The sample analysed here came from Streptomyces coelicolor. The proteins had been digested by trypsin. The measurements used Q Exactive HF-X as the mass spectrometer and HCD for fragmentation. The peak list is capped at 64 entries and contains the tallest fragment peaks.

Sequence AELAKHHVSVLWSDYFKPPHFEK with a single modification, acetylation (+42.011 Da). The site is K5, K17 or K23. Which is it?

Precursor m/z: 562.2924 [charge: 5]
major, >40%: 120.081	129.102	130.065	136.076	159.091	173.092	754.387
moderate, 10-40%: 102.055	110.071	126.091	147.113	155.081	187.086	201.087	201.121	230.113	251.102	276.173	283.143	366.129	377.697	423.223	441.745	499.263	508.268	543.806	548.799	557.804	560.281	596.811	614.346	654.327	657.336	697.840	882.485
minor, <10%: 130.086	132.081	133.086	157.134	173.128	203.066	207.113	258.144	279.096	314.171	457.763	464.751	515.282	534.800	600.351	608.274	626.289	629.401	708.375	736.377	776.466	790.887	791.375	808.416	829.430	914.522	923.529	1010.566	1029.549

K5 carries the modification: AELAK(ac)HHVSVLWSDYFKPPHFEK. b9++ at 508.268, b10++ at 557.804 and b11++ at 614.346 will fit K5 but will not fit K17. Modification at K5 explains b10++ at 557.804, b11++ at 614.346 and y6 at 754.387; modification at K23 does not.

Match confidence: near certain, 99%
Fragment matches: immonium E = 102.055, immonium H = 110.071, immonium F = 120.081, immonium K(ac)-NH3 = 126.091, y1-H2O = 129.102, y1-NH3 = 130.086, immonium Y = 136.076, y1 = 147.113, immonium W = 159.091, a2 = 173.092, b2 = 201.087, internal-SD = 203.066, internal-DY-CO = 251.102, y2-H2O = 258.144, internal-FK = 276.173, internal-DY = 279.096, b3 = 314.171, internal-SDY = 366.129, y6++ = 377.697, y3 = 423.223, y7++ = 441.745, b8++ = 464.751, b9-H2O++ = 499.263, b9++ = 508.268, y8++ = 515.282, b10-H2O++ = 548.799, b10++ = 557.804, y4 = 560.281, y9++ = 596.811, b11++ = 614.346, y10++ = 654.327, y5 = 657.336, y11++ = 697.840, y6-H2O = 736.377, y6 = 754.387, y12++ = 790.887, b14++ = 808.416, b7 = 829.430, y7 = 882.485, y8 = 1029.549